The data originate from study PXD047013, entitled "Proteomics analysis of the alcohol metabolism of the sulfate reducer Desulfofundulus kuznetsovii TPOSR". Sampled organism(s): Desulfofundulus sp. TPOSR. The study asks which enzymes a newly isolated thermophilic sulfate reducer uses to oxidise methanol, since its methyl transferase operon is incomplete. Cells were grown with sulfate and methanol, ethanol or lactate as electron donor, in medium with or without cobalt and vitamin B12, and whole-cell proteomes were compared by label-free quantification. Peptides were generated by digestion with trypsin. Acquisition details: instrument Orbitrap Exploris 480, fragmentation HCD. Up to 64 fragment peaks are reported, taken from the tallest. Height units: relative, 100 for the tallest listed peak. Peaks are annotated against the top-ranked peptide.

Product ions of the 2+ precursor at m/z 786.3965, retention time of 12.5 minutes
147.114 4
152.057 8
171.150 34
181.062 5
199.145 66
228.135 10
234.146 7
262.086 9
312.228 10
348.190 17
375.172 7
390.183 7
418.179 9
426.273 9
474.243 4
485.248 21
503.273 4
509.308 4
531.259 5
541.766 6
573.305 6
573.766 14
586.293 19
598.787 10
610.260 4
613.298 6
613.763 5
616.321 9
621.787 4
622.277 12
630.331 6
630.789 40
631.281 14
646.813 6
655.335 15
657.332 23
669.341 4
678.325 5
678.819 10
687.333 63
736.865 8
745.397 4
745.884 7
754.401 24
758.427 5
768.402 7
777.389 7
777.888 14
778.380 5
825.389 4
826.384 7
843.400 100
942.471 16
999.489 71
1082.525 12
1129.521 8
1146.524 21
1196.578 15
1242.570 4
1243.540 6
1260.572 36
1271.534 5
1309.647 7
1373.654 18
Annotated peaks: 147.114 is y1 | 234.146 is y2 | 348.190 is y3 | 485.248 is y4 | 586.293 is y5 | 657.332 is y6 | 843.400 is y8 | 942.471 is y9 | 999.489 is y10 | 1146.524 is y11 | 573.766 is y11^2 | 1260.572 is y12 | 630.789 is y12^2 | 1373.654 is y13 | 687.333 is y13^2 | 736.865 is y14^2 | 199.145 is b2 | 312.228 is b3 | 426.273 is b4 | 573.305 is b5 | 630.331 is b6 | 825.389 is y8-H2O | 1082.525 is y11-CH4SO | 541.766 is y11-CH4SO^2 | 1196.578 is y12-CH4SO | 1242.570 is y12-H2O | 1243.540 is y12-NH3 | 598.787 is y12-CH4SO^2 | 621.787 is y12-H2O^2 | 622.277 is y12-NH3^2 | 1309.647 is y13-CH4SO | 655.335 is y13-CH4SO^2 | 678.325 is y13-H2O^2 | 678.819 is y13-NH3^2 | 509.308 is b5-CH4SO | 613.298 is b6-NH3 | 171.150 is a2 | 754.401 is precursor-CH4SO^2 | 777.389 is precursor-H2O^2 | 777.888 is precursor-NH3^2 | 228.135 is internal-IN | 262.086 is internal-NM[+15.9949] | 375.172 is internal-INM[+15.9949] | 418.179 is internal-NM[+15.9949]GV | 474.243 is internal-VINM[+15.9949]
Peptide call: VVINM[+15.9949]GVGEATHNSK
Match probability: 0.99
Modified residues: oxidation on M5
Theoretical neutral mass: 1570.7773 Da
Precursor mass error: +0.7 ppm
Intensity explained: 87%
Bonds covered: 13 of 14
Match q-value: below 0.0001
Protein: Large ribosomal subunit protein uL5 (rplE, A0A1M6G908)
Residues whose order the peaks leave open: G8-E9